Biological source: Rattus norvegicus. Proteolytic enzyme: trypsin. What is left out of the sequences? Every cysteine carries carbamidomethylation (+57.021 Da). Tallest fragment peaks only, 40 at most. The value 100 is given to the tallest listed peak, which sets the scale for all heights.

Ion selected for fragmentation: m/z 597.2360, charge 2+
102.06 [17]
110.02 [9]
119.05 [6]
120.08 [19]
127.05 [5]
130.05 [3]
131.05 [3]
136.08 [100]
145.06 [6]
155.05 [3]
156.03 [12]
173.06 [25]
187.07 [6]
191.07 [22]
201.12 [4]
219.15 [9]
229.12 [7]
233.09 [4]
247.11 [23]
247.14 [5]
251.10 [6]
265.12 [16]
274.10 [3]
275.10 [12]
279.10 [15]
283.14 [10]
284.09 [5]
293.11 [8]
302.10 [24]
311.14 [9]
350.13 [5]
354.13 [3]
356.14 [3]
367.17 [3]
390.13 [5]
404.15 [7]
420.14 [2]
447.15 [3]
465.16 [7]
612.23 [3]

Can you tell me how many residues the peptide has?
Residues: 10.

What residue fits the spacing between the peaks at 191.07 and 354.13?
The gap equals 163.06 and corresponds to tyrosine (Y), which has a residue mass of 163.06.

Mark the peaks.
102.06  imm E
120.08  imm F
136.08  imm Y
145.06  a(2)
155.05  b(2)-H2O
173.06  b(2)
187.07  GE internal
191.07  y(2)
201.12  VE-CO internal
219.15  FV-CO internal
229.12  VE internal
247.14  FV internal
251.10  YD-CO internal
265.12  EY-CO internal
274.10  a(3)
275.10  EY-H2O internal
279.10  YD internal
283.14  YF-CO internal
284.09  b(3)-H2O
293.11  EY internal
302.10  b(3)
311.14  YF internal
350.13  GEY internal
354.13  y(3)
447.15  b(4)-H2O
465.16  b(4)
612.23  b(5)

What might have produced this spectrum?
DGEYFVEYDG
Reliability: firm

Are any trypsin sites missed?
No, none.

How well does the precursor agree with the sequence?
Calc. m/z 597.2353, error +1.2 ppm.